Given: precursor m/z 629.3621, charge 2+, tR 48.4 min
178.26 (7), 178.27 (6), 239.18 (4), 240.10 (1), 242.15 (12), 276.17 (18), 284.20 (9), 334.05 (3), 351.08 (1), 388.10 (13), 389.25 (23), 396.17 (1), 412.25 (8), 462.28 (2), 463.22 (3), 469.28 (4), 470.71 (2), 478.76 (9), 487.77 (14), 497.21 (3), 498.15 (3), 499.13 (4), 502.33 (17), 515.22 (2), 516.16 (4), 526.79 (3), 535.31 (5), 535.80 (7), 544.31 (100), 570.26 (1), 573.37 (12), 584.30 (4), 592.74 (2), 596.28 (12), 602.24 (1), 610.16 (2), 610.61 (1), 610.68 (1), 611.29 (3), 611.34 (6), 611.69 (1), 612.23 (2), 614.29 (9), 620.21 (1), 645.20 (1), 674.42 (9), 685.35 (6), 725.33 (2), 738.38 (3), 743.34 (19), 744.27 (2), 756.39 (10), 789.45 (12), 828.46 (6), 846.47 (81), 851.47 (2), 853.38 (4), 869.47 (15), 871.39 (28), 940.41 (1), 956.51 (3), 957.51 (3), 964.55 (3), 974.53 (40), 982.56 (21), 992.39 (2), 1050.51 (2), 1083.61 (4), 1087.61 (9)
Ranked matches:
1) AVIQGDTALITR	near certain, 99%
Mods: none | Molecular formula: C54H96N16O18 | Explained intensity: 74% | Cleavages seen: 10 of 11 | Source protein: Putative hydrolase DDAH2 (DDAH2, O95865) | Observed mass: 1256.710 Da | Residues whose order the peaks leave open: A1-V2
Peak identities: 242.15 is int IQ; 276.17 is y2; 284.20 is b3; 389.25 is y3; 412.25 is b4; 469.28 is b5; 478.76 is y9-H2O(2+); 487.77 is y9(2+); 502.33 is y4; 535.31 is y10-H2O(2+); 535.80 is y10-NH3(2+); 544.31 is y10(2+); 573.37 is y5; 584.30 is b6; 674.42 is y6; 685.35 is b7; 738.38 is b8-H2O; 756.39 is b8; 789.45 is y7; 828.46 is y8-H2O; 846.47 is y8; 851.47 is b9-H2O; 869.47 is b9; 956.51 is y9-H2O; 957.51 is y9-NH3; 964.55 is b10-H2O; 974.53 is y9; 982.56 is b10; 1083.61 is b11; 1087.61 is y10

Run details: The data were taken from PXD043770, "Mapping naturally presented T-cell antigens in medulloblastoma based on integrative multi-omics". The sample under study is from Homo sapiens. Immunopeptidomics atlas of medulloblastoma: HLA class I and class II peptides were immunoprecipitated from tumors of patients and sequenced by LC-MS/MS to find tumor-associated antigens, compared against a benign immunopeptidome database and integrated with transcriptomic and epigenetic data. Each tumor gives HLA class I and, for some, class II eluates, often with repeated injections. Experimental condition: material: brain tumor tissue; clinical group: medulloblastoma; extract: HLA class I immunoprecipitation (W6/32). Protease treatment was omitted before the peptides were measured. The instrument was Orbitrap Fusion Lumos, and the fragmentation method was CID.